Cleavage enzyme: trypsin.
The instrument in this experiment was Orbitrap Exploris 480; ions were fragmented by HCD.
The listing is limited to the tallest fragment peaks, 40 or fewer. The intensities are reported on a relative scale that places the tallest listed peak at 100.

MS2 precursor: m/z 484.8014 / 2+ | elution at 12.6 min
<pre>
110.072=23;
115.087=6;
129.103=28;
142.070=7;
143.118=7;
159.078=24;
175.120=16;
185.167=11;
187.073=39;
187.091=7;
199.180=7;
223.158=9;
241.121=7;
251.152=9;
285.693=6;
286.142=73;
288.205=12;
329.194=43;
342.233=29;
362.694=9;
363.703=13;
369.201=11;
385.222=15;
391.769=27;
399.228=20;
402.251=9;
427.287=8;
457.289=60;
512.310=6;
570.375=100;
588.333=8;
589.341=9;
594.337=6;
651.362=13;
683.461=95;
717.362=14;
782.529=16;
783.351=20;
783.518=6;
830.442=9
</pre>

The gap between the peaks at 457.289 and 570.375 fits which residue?
A residue mass of 113.084, that of leucine or isoleucine (L/I), matches the observed gap of 113.086.

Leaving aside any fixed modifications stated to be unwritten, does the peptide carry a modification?
None.

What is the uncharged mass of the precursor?
M = (m/z − 1.00728) × 2 = 967.588 Da.

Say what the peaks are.
175.12 y1 +R, 329.19 y3 +PG, 457.29 y4 +K, 570.38 y5 +L, 285.69 y5²⁺, 683.46 y6 +L, 342.23 y6²⁺, 782.53 y7 +V, 391.77 y7²⁺, 427.29 y8²⁺ +A, 187.07 b2 +DA, 286.14 b3 +V, 399.23 b4 +L, 512.31 b5 +L, 159.08 a2

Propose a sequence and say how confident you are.
DAVLLKPGR (confident, 99%)

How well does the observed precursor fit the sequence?
We calculate m/z 484.7980, so the error is +7.0 ppm.

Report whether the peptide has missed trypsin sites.
Missed cleavages: none.